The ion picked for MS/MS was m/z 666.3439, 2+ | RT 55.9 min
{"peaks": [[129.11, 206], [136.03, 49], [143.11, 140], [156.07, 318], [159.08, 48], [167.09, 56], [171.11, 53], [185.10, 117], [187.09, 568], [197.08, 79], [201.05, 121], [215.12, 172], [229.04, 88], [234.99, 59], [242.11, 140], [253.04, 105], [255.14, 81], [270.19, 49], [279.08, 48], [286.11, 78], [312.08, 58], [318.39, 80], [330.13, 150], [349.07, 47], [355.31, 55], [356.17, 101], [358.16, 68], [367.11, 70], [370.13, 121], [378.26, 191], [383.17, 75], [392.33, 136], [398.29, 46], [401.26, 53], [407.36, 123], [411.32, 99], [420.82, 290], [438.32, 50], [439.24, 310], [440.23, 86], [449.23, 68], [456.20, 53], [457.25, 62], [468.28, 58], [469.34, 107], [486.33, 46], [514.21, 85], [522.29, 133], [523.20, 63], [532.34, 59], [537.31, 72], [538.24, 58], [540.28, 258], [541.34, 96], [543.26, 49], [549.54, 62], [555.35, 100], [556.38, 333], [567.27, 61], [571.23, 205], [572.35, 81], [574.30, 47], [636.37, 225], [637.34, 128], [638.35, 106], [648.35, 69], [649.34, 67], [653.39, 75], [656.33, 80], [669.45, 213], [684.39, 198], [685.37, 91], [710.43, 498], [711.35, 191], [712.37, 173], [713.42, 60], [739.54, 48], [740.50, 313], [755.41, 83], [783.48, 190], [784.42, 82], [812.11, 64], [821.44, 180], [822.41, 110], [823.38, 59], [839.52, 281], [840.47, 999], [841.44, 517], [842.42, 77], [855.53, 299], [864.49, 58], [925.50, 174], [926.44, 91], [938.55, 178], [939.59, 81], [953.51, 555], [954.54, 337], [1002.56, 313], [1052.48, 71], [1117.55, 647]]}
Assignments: y1 +R[+10.0083] (185.10), y3 +GQ (370.13), y4 +V (469.34), y5 +S (556.38), y6 +L (669.45), y7 +A (740.50), y8 +D (855.53), y9 +F (1002.56), y10 +D (1117.55), b2 +TL (215.12), b3 +D (330.13), y1-H2O (167.09), b5-H2O (574.30), a2 (187.09), a4 (449.23)
Assignment: TLDFDALSVGQR[+10.0083] - confident
Mass error: -1.8 ppm; Intensity explained: 24%; Bond coverage: 9 of 11; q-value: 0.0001; Residues the ladder does not order: T1-L2, G10-Q11

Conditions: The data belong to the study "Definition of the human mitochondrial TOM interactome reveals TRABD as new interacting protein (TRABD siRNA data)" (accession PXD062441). Sample species: Homo sapiens. Experimental condition: strain: HEK293 Flp-In T-REx; material: whole cell lysate; medium: SILAC DMEM high glucose with 10% dialyzed FBS; time: 72 h after siRNA transfection; silac mix: TRABD siRNA versus non-targeting siRNA. Digestion was done with trypsin. Fragmentation: HCD; instrument: Orbitrap Ascend. Fragment m/z values are accurate only to about 0.5.